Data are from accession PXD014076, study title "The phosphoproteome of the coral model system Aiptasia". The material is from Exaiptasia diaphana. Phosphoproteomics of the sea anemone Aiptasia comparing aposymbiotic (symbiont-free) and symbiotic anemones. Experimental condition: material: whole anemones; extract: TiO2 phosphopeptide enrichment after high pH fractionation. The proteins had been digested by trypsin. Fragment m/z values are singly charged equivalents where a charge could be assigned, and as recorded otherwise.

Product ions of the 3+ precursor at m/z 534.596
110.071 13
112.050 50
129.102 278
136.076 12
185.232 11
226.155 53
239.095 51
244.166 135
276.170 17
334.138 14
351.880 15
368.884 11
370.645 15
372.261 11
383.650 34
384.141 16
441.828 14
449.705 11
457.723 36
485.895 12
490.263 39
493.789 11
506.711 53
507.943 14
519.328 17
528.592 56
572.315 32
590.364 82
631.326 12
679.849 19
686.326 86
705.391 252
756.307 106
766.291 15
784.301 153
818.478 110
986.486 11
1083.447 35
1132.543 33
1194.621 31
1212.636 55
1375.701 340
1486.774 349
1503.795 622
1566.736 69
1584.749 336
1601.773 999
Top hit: KYS[Phospho]TSHLDAFKPK 0.85 or KYST[Phospho]SHLDAFKPK 0.10 or KYSTS[Phospho]HLDAFKPK 0.05
The doubt is over which residue is modified.
Calculated mass: 1600.7651 Da | Matched intensity: 64% | From protein: Uncharacterized protein (A0A913XAP5) | Neutral mass: 1600.766 Da
Assignments under the best match:
* 110.07 = imm H
* 129.10 = y1-H2O
* 136.08 = imm Y
* 226.16 = y2-H2O
* 244.17 = y2
* 334.14 = int DAF
* 372.26 = y3
* 383.65 = b6-H2O++
* 384.14 = b6-NH3++
* 457.72 = b8-H3PO4++
* 506.71 = b8++
* 519.33 = y4
* 528.59 = prec-H2O+++
* 572.32 = y10++
* 590.36 = y5
* 686.33 = b6-H3PO4
* 705.39 = y6
* 756.31 = a6
* 766.29 = b6-H2O
* 784.30 = b6
* 818.48 = y7
* 1083.45 = b9
* 1132.54 = b10-H3PO4
* 1212.64 = y11-H3PO4
* 1375.70 = y12-H3PO4
* 1601.77 = prec